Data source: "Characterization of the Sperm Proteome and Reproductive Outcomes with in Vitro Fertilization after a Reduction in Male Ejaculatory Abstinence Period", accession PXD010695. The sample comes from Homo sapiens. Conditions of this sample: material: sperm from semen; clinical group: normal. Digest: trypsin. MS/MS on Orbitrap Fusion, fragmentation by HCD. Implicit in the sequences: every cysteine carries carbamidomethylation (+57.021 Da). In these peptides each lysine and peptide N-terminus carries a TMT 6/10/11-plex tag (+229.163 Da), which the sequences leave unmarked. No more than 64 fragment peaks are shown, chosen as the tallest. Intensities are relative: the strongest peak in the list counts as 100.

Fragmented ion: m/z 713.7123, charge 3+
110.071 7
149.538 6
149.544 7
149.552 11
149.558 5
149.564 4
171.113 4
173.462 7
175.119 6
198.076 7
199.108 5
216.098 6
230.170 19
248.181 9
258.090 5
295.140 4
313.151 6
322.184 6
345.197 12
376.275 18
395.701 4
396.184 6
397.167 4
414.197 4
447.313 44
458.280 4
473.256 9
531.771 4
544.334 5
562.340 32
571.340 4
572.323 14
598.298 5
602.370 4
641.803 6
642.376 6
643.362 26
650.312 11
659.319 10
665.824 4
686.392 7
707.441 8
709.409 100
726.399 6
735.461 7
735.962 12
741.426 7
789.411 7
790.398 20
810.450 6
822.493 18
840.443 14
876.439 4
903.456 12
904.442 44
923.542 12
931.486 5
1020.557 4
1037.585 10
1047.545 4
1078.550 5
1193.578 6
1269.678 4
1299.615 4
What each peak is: y1 +K at 376.28, y2 +A at 447.31, y3 +D at 562.34, y4 +F at 709.41, y5 +I at 822.49, y6 +T at 923.54, y7 +N at 1037.59, b1 +N[Deamidated] at 345.20, b2 +Q at 473.26, b3 +V at 572.32, b4 +A at 643.36, b5 +M[Oxidation] at 790.40, b6 +N at 904.44, y7-NH3 at 1020.56, b5-CH4SO at 726.40, b6-CH4SO at 840.44, b10-H2O at 1299.62, a3 at 544.33, a6 at 876.44, int(VA) at 171.11, int(PT) at 199.11, int(TN) at 216.10, int(NPT-H2O) at 295.14, int(NPT) at 313.15, int(PTNT) at 414.20, cleaved tag at 230.17
Sequence: N[Deamidated]QVAM[Oxidation]NPTNTIFDAK
ID confidence: 0.99
PTMs: deamidation on N1 and oxidation on M5; Chemical formula: C87[13C]8H153N21[15N]2O30S; Monoisotopic mass: 2138.1084 Da; Intensity explained: 65%; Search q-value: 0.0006; Protein: Heat shock-related 70 kDa protein 2 (HSPA2, P54652); Position in protein: 58-72; Taxon: Homo sapiens; Order not fixed by the main ion series: P7-T8